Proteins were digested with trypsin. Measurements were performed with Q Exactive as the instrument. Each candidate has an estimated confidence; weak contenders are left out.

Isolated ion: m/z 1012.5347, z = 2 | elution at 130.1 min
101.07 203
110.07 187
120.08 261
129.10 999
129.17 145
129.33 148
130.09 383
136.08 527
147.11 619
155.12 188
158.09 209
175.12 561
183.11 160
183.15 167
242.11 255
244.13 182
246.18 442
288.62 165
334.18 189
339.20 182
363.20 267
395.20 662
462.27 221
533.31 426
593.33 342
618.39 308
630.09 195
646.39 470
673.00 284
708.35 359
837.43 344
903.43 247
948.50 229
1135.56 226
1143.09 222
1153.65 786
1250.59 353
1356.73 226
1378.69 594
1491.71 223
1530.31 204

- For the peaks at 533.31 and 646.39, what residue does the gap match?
  A residue mass of 113.08, that of leucine or isoleucine (L/I), matches the observed gap of 113.08.

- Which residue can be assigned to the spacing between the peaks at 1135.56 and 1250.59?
  That is a gap of 115.03, so it matches aspartate (D) (residue mass 115.03).

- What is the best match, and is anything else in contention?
  KAYVALKDGQEIDFAEVK, probability 99%

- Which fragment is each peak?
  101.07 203 imm(Q)
110.07 187 unassigned
120.08 261 imm(F)
129.10 999 y1-H2O
129.17 145 unassigned
129.33 148 unassigned
130.09 383 y1-NH3
136.08 527 imm(Y)
147.11 619 y1
155.12 188 unassigned
158.09 209 unassigned
175.12 561 unassigned
183.11 160 b2-NH3
183.15 167 unassigned
242.11 255 unassigned
244.13 182 internal-KD
246.18 442 y2
288.62 165 unassigned
334.18 189 internal-AYV
339.20 182 unassigned
363.20 267 b3
395.20 662 unassigned
462.27 221 b4
533.31 426 b5
593.33 342 y5
618.39 308 a6
630.09 195 unassigned
646.39 470 b6
673.00 284 unassigned
708.35 359 y6
837.43 344 unassigned
903.43 247 unassigned
948.50 229 unassigned
1135.56 226 y10
1143.09 222 unassigned
1153.65 786 unassigned
1250.59 353 y11
1356.73 226 unassigned
1378.69 594 y12
1491.71 223 unassigned
1530.31 204 unassigned

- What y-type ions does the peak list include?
  y1, y2, y5, y6, y10, y11 and y12.